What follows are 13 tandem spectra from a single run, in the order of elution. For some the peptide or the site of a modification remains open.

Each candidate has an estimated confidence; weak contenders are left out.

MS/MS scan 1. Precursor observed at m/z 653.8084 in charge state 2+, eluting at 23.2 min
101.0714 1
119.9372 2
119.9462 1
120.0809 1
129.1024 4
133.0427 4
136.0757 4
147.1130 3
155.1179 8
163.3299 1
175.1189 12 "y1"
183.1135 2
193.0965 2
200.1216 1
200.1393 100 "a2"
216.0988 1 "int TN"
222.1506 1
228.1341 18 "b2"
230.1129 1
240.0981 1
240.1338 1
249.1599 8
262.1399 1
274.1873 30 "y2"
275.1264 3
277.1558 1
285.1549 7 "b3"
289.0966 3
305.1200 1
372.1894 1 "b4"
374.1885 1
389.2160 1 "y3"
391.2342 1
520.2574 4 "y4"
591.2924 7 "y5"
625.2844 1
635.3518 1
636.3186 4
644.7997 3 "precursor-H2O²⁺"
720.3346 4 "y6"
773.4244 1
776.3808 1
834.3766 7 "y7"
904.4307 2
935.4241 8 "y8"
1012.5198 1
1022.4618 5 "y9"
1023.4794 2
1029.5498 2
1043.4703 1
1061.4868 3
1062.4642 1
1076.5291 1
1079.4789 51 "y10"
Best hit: (cam)-GIGSTNEAMDVR
Confidence: 0.60
Other contenders: none of these 0.40
Observed mass: 1305.602 Da

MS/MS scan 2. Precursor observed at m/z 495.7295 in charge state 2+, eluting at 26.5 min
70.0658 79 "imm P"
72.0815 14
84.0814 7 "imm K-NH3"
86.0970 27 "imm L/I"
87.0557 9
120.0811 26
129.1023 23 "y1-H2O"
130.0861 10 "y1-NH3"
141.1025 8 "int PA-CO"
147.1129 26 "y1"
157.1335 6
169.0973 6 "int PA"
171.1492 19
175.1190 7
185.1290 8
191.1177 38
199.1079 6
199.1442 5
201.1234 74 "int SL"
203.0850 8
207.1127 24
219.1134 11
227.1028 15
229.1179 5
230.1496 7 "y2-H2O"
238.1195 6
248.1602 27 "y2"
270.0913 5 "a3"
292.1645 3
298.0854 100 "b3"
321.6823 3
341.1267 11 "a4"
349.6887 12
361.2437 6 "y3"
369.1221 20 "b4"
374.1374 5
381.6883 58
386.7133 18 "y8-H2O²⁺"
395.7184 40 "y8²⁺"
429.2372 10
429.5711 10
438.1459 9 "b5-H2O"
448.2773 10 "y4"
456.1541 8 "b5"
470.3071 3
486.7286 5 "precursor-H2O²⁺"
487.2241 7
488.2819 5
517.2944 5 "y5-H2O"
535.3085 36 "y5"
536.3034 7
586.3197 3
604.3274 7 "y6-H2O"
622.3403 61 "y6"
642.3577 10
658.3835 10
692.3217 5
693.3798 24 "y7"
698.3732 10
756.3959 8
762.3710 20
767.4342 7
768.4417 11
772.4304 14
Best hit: C(pyrocam)GPASSSLTK
Confidence: 0.75
Other contenders: none of these 0.25
Observed mass: 989.444 Da

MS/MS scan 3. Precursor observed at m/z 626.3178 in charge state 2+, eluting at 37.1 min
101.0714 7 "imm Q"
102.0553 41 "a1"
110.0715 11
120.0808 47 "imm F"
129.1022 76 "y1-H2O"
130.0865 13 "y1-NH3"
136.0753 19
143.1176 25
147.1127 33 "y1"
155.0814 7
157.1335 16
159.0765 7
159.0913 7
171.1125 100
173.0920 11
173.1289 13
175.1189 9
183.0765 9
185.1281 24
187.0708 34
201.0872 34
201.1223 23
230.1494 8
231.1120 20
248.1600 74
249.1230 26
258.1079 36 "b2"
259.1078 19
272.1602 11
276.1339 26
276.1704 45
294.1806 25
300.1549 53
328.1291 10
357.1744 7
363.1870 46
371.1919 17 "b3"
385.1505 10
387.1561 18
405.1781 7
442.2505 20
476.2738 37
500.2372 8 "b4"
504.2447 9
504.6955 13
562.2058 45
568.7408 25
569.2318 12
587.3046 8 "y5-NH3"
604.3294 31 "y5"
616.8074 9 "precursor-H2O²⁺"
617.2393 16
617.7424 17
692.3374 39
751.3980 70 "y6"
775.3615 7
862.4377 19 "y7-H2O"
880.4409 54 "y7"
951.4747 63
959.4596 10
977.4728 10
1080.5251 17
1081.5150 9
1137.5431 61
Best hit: EQLEFEEAKK isolated at M+1
Confidence: 0.99
Other contenders: none close
Theoretical neutral mass: 1249.6190 Da | Explained intensity: 29% | Protein: Targeting protein for Xklp2 (PSYICH_LOCUS3392, A0A9P0CGT9) | Observed mass: 1250.621 Da (M+1 peak)

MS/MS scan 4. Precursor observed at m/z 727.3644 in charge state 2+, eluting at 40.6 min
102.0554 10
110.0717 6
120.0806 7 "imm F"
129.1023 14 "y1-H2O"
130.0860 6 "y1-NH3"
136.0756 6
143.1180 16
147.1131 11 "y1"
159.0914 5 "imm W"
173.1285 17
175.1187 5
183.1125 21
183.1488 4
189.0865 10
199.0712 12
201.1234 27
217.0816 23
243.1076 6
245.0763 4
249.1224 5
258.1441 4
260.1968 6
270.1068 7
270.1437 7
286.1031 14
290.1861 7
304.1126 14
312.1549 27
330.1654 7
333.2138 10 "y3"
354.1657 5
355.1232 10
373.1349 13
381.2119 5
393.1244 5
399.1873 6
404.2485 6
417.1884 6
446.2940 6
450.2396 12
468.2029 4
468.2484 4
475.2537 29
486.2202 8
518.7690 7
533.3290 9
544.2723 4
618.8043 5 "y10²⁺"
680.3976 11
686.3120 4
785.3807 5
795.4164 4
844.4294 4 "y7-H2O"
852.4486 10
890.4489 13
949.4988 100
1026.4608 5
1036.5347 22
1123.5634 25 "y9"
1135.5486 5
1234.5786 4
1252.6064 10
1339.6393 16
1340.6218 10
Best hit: TGGLFNIDWDSVK isolated at M+2
Confidence: 0.65
Other contenders: TYWLANMVRDGK 0.10; none of these 0.25
More than one peptide fits the precursor and some of the fragments.
Observed mass: 1452.714 Da (M+2 peak)

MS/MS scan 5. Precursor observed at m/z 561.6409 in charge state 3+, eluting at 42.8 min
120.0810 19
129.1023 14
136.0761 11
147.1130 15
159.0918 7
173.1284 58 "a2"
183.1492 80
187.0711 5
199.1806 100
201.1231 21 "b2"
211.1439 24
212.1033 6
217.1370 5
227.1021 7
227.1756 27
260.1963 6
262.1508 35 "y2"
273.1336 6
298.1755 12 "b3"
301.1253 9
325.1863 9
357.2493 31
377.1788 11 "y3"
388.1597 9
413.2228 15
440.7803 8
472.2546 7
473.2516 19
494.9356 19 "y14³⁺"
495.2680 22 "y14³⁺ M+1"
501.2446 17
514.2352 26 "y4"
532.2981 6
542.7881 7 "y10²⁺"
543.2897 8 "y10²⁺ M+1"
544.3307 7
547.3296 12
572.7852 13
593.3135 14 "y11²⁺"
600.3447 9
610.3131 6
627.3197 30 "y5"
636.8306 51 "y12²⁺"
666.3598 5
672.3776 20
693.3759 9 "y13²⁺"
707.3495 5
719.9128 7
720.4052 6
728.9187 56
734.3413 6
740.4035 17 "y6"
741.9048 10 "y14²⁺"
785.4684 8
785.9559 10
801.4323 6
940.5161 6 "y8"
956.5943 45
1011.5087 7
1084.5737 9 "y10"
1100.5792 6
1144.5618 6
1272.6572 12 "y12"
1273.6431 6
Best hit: SLPISTGSSLILHDSR
Confidence: 0.99
Other contenders: none close
Theoretical neutral mass: 1681.8999 Da | Explained intensity: 35% | Protein: Ig-like domain-containing protein (PSYICH_LOCUS9488, A0A9P0GG05) | Observed mass: 1681.901 Da

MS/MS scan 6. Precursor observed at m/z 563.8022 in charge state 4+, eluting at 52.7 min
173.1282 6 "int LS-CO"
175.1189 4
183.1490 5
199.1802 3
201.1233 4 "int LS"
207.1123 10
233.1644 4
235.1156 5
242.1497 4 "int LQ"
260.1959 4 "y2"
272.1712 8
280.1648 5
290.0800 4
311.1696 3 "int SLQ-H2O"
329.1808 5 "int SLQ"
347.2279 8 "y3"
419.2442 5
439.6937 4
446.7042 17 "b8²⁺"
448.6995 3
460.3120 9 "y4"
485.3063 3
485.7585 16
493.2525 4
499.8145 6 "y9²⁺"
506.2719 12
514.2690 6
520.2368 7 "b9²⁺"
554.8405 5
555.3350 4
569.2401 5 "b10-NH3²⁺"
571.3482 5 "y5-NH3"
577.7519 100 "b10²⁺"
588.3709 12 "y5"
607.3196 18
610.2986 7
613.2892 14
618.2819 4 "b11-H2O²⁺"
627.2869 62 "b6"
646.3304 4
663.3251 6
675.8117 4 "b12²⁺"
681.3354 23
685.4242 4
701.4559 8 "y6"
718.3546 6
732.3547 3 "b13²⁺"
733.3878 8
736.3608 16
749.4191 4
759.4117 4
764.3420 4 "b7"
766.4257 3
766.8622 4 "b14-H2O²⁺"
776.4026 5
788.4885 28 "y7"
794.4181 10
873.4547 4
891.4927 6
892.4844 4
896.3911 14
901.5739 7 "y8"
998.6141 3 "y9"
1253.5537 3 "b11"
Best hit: GRPDNSHQFDVPLSLQLSLK isolated at M+1
Confidence: 0.99
Other contenders: none close
Theoretical neutral mass: 2250.1757 Da | Explained intensity: 54% | Protein: C-type lectin domain-containing protein (PSYICH_LOCUS13209, A0A9P0D6T7) | Observed mass: 2251.180 Da (M+1 peak)

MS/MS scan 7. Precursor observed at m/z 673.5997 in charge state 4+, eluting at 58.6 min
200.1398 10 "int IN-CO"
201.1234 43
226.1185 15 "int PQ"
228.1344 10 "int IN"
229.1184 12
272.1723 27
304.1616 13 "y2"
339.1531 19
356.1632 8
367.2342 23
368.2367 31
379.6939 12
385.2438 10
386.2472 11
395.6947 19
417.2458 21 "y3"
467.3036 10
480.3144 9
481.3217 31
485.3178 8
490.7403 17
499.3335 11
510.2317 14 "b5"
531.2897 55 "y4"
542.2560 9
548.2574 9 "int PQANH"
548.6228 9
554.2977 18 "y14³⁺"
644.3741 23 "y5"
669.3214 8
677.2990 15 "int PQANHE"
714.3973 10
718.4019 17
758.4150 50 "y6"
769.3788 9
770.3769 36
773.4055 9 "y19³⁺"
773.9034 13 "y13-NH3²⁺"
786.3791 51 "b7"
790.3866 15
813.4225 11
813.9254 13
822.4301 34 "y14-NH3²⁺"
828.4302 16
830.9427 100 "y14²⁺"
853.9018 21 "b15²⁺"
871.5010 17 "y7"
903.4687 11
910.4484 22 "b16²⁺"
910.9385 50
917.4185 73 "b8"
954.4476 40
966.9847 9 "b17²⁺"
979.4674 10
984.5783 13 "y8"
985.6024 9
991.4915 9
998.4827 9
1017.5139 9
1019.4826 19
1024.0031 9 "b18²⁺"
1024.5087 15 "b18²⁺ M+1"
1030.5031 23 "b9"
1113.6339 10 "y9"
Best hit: ADSVHYLMLPQANHELINLNIER isolated at M+1
Confidence: 0.99
Other contenders: none close
Theoretical neutral mass: 2689.3646 Da | Explained intensity: 52% | Protein: Isoleucine--tRNA ligase, cytoplasmic (PSYICH_LOCUS5470, A0A9P0CJN0) | Observed mass: 2690.370 Da (M+1 peak)

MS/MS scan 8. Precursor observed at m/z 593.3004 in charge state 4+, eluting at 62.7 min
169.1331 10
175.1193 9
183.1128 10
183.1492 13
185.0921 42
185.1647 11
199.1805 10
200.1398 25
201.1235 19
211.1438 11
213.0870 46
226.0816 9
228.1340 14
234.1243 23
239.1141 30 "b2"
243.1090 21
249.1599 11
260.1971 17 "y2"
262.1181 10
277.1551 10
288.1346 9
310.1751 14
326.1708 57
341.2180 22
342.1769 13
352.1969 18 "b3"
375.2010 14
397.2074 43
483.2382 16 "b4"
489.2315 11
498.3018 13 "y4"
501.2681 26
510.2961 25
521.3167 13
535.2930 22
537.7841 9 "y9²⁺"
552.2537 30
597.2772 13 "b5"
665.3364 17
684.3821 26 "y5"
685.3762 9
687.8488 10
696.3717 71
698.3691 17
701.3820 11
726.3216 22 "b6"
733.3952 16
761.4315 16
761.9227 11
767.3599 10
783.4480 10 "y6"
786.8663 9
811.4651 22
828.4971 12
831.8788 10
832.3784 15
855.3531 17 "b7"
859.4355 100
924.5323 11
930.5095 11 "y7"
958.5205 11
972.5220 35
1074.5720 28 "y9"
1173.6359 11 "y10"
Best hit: HTLMNEEVNQVGSFVWTHLK isolated at M+1
Confidence: 0.98
Other contenders: none close
Theoretical neutral mass: 2368.1634 Da | Explained intensity: 19% | Protein: Vitellogenin domain-containing protein (PSYICH_LOCUS4632, A0A9P0G871) | Observed mass: 2369.172 Da (M+1 peak)

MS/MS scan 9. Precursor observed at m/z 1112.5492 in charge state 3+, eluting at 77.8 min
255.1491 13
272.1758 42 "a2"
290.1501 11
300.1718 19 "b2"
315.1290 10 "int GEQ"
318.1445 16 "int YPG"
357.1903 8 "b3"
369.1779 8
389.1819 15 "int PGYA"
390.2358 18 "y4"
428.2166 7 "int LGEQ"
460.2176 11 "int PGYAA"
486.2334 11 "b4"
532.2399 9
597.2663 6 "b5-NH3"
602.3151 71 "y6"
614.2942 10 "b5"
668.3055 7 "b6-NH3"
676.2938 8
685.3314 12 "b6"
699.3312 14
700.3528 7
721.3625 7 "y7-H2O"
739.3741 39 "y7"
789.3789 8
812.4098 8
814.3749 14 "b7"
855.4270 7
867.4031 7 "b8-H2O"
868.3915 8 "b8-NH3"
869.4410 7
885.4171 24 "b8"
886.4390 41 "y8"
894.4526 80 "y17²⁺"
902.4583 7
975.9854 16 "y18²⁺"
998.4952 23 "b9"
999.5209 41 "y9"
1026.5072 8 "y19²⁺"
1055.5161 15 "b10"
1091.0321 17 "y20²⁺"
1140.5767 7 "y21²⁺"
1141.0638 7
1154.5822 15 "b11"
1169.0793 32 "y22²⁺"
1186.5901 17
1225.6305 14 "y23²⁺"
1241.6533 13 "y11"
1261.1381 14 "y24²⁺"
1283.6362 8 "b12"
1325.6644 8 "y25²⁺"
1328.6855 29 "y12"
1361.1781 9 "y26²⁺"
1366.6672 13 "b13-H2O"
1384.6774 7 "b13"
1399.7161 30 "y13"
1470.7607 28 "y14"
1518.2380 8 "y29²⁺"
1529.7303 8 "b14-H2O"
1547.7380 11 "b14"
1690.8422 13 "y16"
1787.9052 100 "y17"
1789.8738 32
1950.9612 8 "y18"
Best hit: WLGEQAEALGVETYPGYAASEILFHPDGSVK isolated at M+1
Confidence: 0.99
Other contenders: none close
Theoretical neutral mass: 3333.6194 Da | Explained intensity: 86% | Protein: Electron transfer flavoprotein-ubiquinone oxidoreductase (PSYICH_LOCUS3853, A0A9P0CIP4) | Observed mass: 3334.626 Da (M+1 peak)

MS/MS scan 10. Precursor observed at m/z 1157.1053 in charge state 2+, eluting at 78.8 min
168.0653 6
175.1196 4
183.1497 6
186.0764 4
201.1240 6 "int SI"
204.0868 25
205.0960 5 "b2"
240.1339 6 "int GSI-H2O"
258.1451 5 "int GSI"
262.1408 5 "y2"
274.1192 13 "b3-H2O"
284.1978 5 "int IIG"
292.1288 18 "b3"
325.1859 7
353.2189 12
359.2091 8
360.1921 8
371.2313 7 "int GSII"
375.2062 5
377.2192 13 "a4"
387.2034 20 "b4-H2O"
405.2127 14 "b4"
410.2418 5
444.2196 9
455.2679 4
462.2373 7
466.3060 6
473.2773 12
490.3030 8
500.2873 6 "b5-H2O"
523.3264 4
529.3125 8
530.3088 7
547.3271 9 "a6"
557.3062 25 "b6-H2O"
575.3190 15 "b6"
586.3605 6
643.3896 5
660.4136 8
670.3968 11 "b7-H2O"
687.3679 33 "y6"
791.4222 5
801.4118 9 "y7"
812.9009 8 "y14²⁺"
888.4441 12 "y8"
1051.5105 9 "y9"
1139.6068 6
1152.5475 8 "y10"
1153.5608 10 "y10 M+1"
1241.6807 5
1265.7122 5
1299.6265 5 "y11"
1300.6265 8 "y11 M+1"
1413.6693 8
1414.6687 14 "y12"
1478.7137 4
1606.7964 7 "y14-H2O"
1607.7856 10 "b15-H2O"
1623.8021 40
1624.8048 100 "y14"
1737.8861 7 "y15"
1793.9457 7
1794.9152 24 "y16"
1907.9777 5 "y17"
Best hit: FGSIIGLPIN(deam)FTYSNPNTIDK isolated at M+1
Confidence: 0.65
Other contenders: FGSIIGLPINFTYSNPNTIDK isolated at M+2 0.25
The 1 Da shift has two readings: isotope or deamidation.
Protein: Transmembrane protein 177 (PSYICH_LOCUS15005, A0A9P0D7U0) | Observed mass: 2312.196 Da (M+1 peak)

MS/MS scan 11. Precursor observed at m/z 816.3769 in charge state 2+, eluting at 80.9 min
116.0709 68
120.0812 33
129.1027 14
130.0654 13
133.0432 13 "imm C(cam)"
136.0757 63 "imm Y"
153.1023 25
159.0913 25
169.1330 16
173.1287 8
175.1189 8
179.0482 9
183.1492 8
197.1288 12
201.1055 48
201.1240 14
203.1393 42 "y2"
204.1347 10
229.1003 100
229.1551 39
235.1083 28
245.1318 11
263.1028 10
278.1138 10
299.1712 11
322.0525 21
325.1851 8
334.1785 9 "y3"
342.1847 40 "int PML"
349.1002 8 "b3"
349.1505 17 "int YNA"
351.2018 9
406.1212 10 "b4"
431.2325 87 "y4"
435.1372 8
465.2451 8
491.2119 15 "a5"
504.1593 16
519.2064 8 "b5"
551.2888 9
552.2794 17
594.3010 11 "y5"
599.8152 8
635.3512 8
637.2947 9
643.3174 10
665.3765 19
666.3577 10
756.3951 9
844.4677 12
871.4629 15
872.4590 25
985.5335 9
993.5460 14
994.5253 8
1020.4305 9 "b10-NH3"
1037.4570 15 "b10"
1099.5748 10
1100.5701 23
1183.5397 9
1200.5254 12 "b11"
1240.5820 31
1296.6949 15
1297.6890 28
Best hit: GMC(cam)GIGLYNAYPMLA isolated at M+1
Confidence: 0.99
Other contenders: none close
Theoretical neutral mass: 1629.7353 Da | Explained intensity: 29% | Protein: Uncharacterized protein (PSYICH_LOCUS11707, A0A9P0GID7) | Observed mass: 1630.739 Da (M+1 peak)

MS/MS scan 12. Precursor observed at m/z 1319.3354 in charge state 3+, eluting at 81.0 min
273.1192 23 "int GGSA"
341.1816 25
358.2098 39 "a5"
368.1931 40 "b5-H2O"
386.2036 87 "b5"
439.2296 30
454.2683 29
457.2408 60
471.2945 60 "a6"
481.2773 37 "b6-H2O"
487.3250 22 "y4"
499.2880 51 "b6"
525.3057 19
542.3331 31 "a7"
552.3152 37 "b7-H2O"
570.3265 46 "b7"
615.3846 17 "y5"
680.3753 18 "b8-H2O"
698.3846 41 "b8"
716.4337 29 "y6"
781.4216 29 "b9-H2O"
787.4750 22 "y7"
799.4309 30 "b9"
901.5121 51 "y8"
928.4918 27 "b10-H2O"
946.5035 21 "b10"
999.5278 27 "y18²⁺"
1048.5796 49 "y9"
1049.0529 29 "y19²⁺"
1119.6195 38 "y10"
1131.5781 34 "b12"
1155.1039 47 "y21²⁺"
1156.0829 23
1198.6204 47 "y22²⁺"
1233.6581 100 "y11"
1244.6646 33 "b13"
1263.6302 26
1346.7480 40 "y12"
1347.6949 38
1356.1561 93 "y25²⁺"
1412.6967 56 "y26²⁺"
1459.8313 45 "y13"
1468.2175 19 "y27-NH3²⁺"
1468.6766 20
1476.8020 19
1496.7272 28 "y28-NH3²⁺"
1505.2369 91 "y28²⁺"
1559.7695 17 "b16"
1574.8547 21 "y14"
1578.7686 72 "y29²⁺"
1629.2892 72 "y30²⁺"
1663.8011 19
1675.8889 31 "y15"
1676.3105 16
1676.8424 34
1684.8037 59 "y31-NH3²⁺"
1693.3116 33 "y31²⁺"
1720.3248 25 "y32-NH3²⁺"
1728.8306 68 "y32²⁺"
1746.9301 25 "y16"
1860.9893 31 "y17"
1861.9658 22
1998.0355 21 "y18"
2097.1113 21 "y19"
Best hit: LGGSALAQTFGQLGEESPDVHNATDLINAFNATQQLVK isolated at M+1
Confidence: 0.99
Other contenders: none close
Theoretical neutral mass: 3953.9759 Da | Explained intensity: 84% | Protein: Phosphoribosylformylglycinamidine synthase (PSYICH_LOCUS4758, A0A9P0CKA6) | Observed mass: 3954.984 Da (M+1 peak)

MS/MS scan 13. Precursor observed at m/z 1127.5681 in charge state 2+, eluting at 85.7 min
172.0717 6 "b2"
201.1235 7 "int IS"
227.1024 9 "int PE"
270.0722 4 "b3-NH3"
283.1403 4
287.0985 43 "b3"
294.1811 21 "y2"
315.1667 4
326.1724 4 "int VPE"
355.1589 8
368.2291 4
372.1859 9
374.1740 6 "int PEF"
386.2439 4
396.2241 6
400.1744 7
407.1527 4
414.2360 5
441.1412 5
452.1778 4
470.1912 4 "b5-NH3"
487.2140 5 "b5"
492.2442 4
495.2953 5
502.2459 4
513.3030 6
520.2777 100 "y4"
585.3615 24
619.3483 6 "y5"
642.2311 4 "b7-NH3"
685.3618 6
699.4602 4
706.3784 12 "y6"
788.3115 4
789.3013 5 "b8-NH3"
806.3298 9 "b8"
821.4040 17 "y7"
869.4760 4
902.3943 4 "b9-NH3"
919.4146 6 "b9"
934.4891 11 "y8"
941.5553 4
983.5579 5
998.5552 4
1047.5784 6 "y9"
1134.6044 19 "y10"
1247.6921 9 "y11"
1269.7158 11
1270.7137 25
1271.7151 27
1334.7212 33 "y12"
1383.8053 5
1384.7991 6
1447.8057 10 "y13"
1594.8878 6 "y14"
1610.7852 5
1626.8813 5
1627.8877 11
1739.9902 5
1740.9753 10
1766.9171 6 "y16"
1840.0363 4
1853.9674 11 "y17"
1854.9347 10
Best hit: GNDISGDFISLSLIDSVPEFK isolated at M+1
Confidence: 0.99
Other contenders: none close
Theoretical neutral mass: 2252.1212 Da | Explained intensity: 59% | Protein: Basement membrane-specific heparan sulfate proteoglycan core protein (PSYICH_LOCUS13547, A0A9P0D2X8) | Observed mass: 2253.122 Da (M+1 peak)

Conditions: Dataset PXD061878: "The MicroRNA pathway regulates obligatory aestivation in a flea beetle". Origin (species): Psylliodes chrysocephalus. Sample details: material: whole body, adult females (pool of 4). The proteins had been digested by trypsin. Spectra from Q Exactive, fragmentation method HCD.